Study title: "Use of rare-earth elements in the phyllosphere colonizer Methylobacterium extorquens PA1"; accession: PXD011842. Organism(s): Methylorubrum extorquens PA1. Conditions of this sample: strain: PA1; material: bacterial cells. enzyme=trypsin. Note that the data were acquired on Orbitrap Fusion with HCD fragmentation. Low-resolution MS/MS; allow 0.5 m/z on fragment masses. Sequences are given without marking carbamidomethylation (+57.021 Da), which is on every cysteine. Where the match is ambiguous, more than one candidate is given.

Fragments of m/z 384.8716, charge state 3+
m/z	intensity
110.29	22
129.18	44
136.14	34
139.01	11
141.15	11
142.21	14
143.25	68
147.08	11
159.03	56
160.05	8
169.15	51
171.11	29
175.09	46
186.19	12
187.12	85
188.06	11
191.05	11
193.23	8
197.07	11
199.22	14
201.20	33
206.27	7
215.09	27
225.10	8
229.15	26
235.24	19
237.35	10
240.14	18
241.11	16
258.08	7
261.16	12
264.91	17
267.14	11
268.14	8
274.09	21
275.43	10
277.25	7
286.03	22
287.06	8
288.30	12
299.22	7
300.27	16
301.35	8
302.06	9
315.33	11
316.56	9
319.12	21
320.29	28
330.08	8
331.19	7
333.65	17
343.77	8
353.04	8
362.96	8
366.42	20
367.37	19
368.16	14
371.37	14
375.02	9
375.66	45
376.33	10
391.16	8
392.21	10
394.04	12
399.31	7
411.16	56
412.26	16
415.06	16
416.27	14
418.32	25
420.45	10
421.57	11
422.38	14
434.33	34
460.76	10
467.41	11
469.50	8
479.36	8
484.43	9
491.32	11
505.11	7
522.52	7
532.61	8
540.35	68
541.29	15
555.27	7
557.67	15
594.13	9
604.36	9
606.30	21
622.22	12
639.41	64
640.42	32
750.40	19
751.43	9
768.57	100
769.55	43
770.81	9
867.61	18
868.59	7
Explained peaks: y1 +R at 175.09, y2 +V at 274.09, y3 +H at 411.16, y3^2+ at 206.27, y4 +E at 540.35, y5 +V at 639.41, y5^2+ at 320.29, y6 +E at 768.57, y7^2+ +V at 434.33, b2 +VD at 215.09, b3 +A at 286.03, a2 at 187.12, y3 13C at 412.26, y4 13C at 541.29, y5 13C at 640.42, y6 13C at 769.55
Assignment: VDAVEVEHVR
Confidence in the match: 99%
Modifications: none
Mass error: -0.4 ppm
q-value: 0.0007
Measured neutral mass: 1151.593 Da
Residues whose order the peaks leave open: V1-D2